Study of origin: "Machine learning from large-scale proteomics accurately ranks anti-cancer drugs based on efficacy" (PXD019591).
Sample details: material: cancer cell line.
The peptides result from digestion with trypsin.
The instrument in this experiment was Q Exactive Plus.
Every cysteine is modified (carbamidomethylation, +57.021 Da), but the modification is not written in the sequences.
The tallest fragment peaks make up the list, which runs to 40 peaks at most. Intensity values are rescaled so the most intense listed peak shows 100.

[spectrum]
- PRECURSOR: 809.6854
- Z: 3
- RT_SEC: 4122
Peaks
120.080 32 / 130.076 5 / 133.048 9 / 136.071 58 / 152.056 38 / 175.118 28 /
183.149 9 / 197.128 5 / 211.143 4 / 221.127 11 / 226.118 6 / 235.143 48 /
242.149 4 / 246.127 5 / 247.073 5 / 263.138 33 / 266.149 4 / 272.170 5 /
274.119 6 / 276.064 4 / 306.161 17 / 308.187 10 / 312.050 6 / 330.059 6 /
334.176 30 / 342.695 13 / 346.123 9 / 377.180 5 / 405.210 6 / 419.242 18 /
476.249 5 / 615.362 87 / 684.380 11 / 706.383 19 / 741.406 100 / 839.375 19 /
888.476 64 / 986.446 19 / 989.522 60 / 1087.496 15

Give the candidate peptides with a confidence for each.
VYAAATEDMDCLTFGS(+79.97)PVLMR
Certainty: 0.99

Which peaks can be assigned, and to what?
  120.080 F immonium
  175.118 y1
  197.128 PV internal
  235.143 a2
  246.127 CL-CO internal
  247.073 DM internal
  263.138 b2
  274.119 CL internal
  276.064 DC internal
  306.161 y2
  308.187 y5^2
  334.176 b3
  342.695 y6-H3PO4^2
  346.123 TED internal
  377.180 YAAA internal
  405.210 b4
  419.242 y3
  476.249 b5
  615.362 y5
  684.380 y6-H3PO4
  741.406 y7-H3PO4
  839.375 y7
  888.476 y8-H3PO4
  986.446 y8
  989.522 y9-H3PO4
  1087.496 y9

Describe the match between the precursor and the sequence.
theoretical_mz=809.6859; error=-0.6 ppm.

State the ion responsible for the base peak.
m/z 741.406 is identified as y7-H3PO4, representing the last 7 residues (GSPVLMR), charge 1+ after loss of phosphoric acid.